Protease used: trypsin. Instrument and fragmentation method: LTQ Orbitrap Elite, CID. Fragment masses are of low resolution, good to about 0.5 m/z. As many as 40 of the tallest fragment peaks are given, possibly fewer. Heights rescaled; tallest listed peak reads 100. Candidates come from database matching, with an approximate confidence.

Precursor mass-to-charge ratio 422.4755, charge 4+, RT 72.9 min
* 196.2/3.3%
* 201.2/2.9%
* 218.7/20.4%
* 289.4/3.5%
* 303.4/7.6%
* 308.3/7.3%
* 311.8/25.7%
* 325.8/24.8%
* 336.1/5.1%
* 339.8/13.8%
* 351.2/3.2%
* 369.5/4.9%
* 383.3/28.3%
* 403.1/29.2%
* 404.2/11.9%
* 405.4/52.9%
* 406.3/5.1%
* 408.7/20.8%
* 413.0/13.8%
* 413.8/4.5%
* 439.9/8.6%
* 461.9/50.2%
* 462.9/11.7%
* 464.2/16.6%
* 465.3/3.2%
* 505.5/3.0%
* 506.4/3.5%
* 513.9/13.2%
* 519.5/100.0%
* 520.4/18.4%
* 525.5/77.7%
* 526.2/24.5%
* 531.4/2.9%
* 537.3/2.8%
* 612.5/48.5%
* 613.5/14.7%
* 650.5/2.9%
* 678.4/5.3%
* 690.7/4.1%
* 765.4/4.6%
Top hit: LGHGVWDLMFERVK
Certainty: confident
Formula: C78H119N21O19S; Theoretical neutral mass: 1685.8712 Da; Mass error: +1.0 ppm; Matched intensity: 67%; Bond coverage: 8 of 13; Measured neutral mass: 1685.873 Da
Matched peaks:
b3	308.3
b6^2+	325.8
y5^2+	339.8
b7^2+	383.3
y6^2+	405.4
y9^3+	408.7
b8^2+	439.9
y7^2+	461.9
b5	464.2
b5 iso1	465.3
b9^2+	505.5
y8^2+	519.5
y13^3+	525.5
y4	531.4
y9^2+	612.5
b6	650.5
y5	678.4
y11^2+	690.7
b7	765.4